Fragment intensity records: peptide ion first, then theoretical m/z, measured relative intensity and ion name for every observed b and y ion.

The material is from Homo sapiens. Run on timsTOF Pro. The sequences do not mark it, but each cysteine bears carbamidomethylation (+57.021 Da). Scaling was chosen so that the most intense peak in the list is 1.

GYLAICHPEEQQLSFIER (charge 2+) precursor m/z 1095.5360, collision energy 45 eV
334.176=0.56 b3
405.213=0.92 b4
518.297=0.49 b5
564.314=0.54 y4
651.346=0.46 y5
678.328=0.35 b6
764.430=1.00 y6
815.387=0.57 b7
912.440=0.30 b8
1020.547=0.68 y8
1149.590=0.10 y9
1375.685=0.47 y11
1426.642=0.58 b12
1512.744=0.49 y12
1539.726=0.11 b13
1672.775=0.31 y13

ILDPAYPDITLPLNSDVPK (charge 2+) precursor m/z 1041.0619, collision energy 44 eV
244.166=0.25 y2
342.202=0.41 b3
439.255=0.33 b4
458.261=0.18 y4
510.292=0.58 b5
545.293=0.24 y5
659.336=0.29 y6
673.356=1.00 b6
770.408=0.44 b7
772.420=0.22 y7
869.473=0.39 y8
885.435=0.19 b8
982.557=0.10 y9
998.519=0.18 b9
1083.604=0.17 y10
1099.567=0.23 b10
1196.688=0.04 y11
1212.651=0.09 b11
1311.715=0.08 y12
1408.768=0.45 y13

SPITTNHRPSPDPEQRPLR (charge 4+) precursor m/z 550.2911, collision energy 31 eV
271.182=0.03 y4++
288.203=0.06 y2
298.176=0.04 b3
335.211=0.06 y5++
385.256=0.08 y3
399.224=0.05 b4
399.733=0.05 y6++
448.259=1.00 y7++
454.241=0.08 b8++
502.767=0.05 b9++
541.357=0.02 y4
546.283=0.05 b10++
554.299=0.08 y9++
594.810=0.07 b11++
597.815=0.04 y10++
614.314=0.09 b6
646.341=0.17 y11++
652.323=0.06 b12++
669.415=0.02 y5
724.392=0.01 y12++
798.458=0.01 y6
895.511=0.04 y7
900.467=0.05 y15++
907.474=0.04 b8
1010.538=0.02 y8